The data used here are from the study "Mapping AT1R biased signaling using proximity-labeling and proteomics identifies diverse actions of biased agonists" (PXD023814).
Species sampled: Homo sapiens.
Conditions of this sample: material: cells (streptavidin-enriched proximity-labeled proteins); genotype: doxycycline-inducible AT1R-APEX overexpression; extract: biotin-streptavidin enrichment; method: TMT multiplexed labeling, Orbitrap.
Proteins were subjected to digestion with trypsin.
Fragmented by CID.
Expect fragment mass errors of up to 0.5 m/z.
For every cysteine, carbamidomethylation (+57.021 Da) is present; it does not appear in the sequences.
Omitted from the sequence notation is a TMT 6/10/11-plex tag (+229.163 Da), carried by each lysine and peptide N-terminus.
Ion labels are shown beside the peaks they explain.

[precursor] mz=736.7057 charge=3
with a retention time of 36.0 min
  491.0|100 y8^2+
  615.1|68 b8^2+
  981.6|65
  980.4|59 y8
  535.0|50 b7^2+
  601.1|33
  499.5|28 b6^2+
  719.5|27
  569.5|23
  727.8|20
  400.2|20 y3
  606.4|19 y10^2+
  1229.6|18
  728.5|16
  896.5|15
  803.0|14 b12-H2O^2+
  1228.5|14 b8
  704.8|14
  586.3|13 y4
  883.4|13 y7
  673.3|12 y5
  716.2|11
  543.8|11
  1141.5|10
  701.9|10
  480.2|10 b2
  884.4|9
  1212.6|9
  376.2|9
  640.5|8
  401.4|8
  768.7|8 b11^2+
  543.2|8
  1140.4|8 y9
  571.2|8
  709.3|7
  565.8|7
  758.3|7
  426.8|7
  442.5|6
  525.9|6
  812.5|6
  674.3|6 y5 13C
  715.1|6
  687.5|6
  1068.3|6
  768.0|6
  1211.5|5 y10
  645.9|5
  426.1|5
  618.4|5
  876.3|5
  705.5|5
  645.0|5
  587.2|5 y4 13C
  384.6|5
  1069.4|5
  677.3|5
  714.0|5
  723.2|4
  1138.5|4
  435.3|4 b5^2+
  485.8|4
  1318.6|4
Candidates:
  LHCQTQACPPLSWPQR, 99%
Modifications: only the fixed ones
Calculated monoisotopic mass: 2207.0931 Da
Error: +1.0 ppm
Intensity explained: 49%
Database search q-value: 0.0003
Protein match: Interleukin-1 receptor-associated kinase 1 (IRAK1, P51617)
Location: 300-315
Neutral mass: 2207.095 Da
Residues whose order the peaks leave open: L1-H2, C3-T5, P10-L11, P14-R16